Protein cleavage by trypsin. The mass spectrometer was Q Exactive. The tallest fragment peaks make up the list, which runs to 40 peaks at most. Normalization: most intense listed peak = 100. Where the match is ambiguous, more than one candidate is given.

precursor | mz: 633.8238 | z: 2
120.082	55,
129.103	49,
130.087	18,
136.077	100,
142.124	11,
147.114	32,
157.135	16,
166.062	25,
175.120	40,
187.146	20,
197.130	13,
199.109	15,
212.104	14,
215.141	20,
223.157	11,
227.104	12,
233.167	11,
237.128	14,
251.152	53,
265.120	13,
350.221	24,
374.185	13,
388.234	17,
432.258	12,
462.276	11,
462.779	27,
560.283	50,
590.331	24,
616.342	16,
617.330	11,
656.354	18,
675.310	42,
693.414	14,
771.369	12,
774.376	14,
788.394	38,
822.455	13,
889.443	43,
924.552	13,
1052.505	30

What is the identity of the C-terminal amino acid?
R = arginine.

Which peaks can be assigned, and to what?
mz,ion
136.077,imm. Y
175.120,y1
187.146,a2
197.130,b2-H2O
215.141,b2
265.120,TY internal
388.234,y3
560.283,y5
675.310,y6
771.369,y7-NH3
788.394,y7
889.443,y8
1052.505,y9

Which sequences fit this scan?
LTYTLDGDNVR (secure)

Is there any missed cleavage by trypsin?
Zero.

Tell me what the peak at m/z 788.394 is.
The identity of the m/z 788.394 peak is y7: the last 7 residues (LDGDNVR), charge 1+.